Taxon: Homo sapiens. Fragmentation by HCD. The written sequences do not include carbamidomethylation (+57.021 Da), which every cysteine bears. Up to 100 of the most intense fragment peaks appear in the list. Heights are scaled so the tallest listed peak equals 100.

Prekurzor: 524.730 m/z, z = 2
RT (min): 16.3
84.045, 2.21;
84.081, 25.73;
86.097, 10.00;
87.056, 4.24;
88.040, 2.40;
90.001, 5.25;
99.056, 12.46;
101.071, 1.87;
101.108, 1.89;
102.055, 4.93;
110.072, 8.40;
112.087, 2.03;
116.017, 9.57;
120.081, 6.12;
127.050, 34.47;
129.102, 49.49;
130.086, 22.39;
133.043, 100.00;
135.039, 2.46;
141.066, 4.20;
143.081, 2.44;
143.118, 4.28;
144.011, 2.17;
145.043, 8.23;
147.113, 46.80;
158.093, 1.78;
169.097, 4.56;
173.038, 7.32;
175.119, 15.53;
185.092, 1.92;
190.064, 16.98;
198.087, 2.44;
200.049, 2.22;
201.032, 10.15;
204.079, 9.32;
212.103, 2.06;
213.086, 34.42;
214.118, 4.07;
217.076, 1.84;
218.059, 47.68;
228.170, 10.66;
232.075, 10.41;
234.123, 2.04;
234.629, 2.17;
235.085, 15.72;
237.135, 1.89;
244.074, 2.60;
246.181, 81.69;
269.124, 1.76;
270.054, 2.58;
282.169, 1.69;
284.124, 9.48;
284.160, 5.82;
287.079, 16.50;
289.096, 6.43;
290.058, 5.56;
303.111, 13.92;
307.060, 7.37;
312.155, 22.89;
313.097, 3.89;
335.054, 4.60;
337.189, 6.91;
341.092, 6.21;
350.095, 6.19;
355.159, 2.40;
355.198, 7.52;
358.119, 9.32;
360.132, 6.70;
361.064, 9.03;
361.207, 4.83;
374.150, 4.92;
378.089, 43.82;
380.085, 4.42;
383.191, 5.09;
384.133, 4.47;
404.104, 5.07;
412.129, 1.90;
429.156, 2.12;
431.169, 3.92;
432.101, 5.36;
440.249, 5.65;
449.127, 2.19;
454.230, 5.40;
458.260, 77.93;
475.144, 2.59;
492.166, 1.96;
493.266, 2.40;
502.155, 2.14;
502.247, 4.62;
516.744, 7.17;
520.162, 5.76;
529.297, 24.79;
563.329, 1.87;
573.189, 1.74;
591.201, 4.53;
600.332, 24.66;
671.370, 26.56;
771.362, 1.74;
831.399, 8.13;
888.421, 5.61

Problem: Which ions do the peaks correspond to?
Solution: 147.113 -> y1, 246.181 -> y2, 361.207 -> y3, 458.260 -> y4, 529.297 -> y5, 600.332 -> y6, 671.370 -> y7, 831.399 -> y8, 888.421 -> y9, 218.059 -> b2, 378.089 -> b3, 449.127 -> b4, 520.162 -> b5, 591.201 -> b6, 129.102 -> y1-H2O, 130.086 -> y1-NH3, 228.170 -> y2-H2O, 440.249 -> y4-H2O, 200.049 -> b2-H2O, 502.155 -> b5-H2O, 573.189 -> b6-H2O, 133.043 -> a1, 190.064 -> a2, 350.095 -> a3, 492.166 -> a5, 143.081 -> internal AA, 169.097 -> internal AP, 185.092 -> internal PD-CO, 204.079 -> internal CA-CO, 213.086 -> internal PD, 214.118 -> internal AAA, 232.075 -> internal CA, 284.124 -> internal APD, 289.096 -> internal GCA, 303.111 -> internal CAA, 312.155 -> internal PDV, 355.159 -> internal AAPD, 360.132 -> internal GCAA, 374.150 -> internal CAAA, 383.191 -> internal APDV, 84.081 -> immonium K-NH3, 88.040 -> immonium D, 101.108 -> immonium K

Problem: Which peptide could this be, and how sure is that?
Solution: CGCAAAPDVK [99%]

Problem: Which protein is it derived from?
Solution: Tenascin (TNC, P24821), residues 111 to 120.

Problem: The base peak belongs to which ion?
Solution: The identity of the m/z 133.043 peak is a1: the first residue (C), charge 1+, minus CO.

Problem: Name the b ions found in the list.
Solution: b2, b3, b4, b5 and b6.